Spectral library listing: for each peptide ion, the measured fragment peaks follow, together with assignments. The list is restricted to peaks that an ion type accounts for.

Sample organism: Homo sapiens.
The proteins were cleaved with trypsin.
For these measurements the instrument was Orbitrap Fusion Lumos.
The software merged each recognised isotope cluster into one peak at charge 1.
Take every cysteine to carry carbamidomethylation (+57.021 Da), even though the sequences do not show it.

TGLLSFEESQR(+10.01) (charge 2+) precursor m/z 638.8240
120.081	9	imm(F)
272.160	31	b3
529.261	7	y4
658.305	13	y5
805.372	33	y6
892.404	100	y7
1005.488	47	y8
Certainty: 99%